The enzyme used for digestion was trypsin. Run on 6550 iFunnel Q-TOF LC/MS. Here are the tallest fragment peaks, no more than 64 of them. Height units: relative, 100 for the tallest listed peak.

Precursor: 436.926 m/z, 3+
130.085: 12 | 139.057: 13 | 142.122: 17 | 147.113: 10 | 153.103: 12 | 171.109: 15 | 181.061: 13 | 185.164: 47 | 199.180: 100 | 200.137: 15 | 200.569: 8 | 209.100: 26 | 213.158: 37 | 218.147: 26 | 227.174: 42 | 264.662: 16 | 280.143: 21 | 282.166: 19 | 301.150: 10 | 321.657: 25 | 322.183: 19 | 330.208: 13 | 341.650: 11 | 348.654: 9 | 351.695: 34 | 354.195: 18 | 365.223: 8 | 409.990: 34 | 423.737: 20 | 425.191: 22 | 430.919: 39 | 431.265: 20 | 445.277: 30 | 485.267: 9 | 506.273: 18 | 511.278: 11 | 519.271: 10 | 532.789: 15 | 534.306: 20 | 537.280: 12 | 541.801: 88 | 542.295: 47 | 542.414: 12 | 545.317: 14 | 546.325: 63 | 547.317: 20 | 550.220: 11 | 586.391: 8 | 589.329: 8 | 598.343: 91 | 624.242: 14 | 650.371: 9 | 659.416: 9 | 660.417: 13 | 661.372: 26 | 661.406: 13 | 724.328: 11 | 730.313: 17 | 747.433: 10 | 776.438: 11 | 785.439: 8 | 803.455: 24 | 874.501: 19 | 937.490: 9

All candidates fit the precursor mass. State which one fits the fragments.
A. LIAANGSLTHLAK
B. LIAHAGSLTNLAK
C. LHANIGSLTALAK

Choose B, LIAHAGSLTNLAK. Number of matched b and y ions: 7 for A, 14 for B and 5 for C.

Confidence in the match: firm, 99%
Assignments:
y1-NH3 130.085
y1 147.113
a2 199.180
y2 218.147
b2 227.174
y5-H2O²⁺ 264.662
b6²⁺ 282.166
y6²⁺ 330.208
prec-H2O³⁺ 430.919
y4 445.277
y10²⁺ 506.273
y11-H2O²⁺ 532.789
y11²⁺ 541.801
b6-H2O 545.317
y5 546.325
y12-H2O²⁺ 589.329
y12²⁺ 598.343
b7 650.371
y6 659.416
y8-H2O 785.439
y8 803.455
y9 874.501